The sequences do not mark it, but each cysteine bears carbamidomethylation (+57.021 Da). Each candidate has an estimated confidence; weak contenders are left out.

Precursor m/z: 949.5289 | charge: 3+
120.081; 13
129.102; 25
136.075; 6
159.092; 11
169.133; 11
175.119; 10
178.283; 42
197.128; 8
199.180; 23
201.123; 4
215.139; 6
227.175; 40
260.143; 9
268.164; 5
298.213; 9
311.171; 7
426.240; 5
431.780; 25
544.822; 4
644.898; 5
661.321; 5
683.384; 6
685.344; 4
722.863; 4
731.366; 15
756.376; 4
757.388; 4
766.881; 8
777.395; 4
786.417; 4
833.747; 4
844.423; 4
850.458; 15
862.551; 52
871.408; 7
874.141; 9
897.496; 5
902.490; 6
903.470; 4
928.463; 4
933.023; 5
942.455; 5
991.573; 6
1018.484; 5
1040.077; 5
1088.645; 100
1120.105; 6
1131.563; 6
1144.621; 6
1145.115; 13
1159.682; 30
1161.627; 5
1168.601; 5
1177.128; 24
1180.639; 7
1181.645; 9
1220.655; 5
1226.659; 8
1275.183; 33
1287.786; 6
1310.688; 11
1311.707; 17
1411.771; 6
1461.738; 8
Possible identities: {"LLAPVNCTIADFLMKAPEPPPALIVR": "99%"}
Mods: only the fixed ones; Monoisotopic mass: 2845.5598 Da; Error: +1.8 ppm; Bonds covered: 14 of 25; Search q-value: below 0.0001; Measured neutral mass: 2845.565 Da; Stretches of unproven order: T8-I9, F12-M14, P17-E18, P19-V25
Peak identities: 175.119 -> y(1), 862.551 -> y(8), 431.780 -> y(8)++, 1088.645 -> y(10), 544.822 -> y(10)++, 1159.682 -> y(11), 1287.786 -> y(12), 897.496 -> y(16)++, 933.023 -> y(17)++, 1040.077 -> y(19)++, 1120.105 -> y(20)++, 1177.128 -> y(21)++, 1226.659 -> y(22)++, 1275.183 -> y(23)++, 850.458 -> y(23)+++, 874.141 -> y(24)+++, 227.175 -> b(2), 298.213 -> b(3), 1168.601 -> b(11), 199.180 -> a(2), 169.133 -> internal PV-CO, 197.128 -> internal PV, 215.139 -> internal TI, 260.143 -> internal MK, 268.164 -> internal APV, 311.171 -> internal PVN, 120.081 -> imm F

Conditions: Organism(s): Mus musculus. Adult mouse testis lysate in nondenaturing buffer; IP with anti-SMG6, anti-SMG7 or rabbit IgG on Dynabeads Protein G; washed; nanoLC (C18, 30 min gradient) Orbitrap MS with HCD data-dependent acquisition. Recorded for this sample: material: chromatoid body from testis; genotype: control (Smg6 floxed, Ngn3-Cre negative); extract: DDX4 immunoprecipitation (chromatoid body isolation). Proteins were cut into peptides with trypsin. Recorded with HCD fragmentation (instrument: LTQ Orbitrap Elite).